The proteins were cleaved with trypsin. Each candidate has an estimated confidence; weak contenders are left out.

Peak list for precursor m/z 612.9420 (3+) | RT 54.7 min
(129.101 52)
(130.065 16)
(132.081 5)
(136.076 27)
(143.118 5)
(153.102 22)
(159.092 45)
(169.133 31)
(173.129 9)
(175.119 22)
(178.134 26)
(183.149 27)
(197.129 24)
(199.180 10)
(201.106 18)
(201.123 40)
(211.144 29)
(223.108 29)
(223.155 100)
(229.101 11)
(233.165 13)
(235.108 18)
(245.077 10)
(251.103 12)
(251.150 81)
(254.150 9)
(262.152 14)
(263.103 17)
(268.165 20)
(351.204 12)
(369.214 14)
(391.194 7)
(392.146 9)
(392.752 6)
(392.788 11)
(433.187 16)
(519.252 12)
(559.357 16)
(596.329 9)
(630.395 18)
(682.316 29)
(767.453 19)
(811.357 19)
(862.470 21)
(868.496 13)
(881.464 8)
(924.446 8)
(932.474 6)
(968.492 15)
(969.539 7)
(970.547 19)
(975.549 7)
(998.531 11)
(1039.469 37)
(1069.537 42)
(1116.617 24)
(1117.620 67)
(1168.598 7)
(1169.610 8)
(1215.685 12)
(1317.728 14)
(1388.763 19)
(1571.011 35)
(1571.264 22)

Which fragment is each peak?
mz,ion
175.12,y1+
262.15,y2+
391.19,y3+
519.25,y4+
682.32,y5+
811.36,y6+
924.45,y7+
1039.47,y8+
263.10,b2+
392.15,b3+
235.11,a2+
136.08,Imm-Y

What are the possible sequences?
FDEFMKDLEYQESR, probability 0.99

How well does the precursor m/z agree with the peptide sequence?
The theoretical value, m/z 612.9418, yields a relative error of +0.3 ppm.

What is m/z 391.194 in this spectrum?
The peak at m/z 391.194 is the ion y3+, which here means the last 3 residues (ESR), charge 1+.

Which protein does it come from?
Spectrin alpha chain (A0A5K4F8H0), residues 193 to 206.

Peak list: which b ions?
b2 and b3.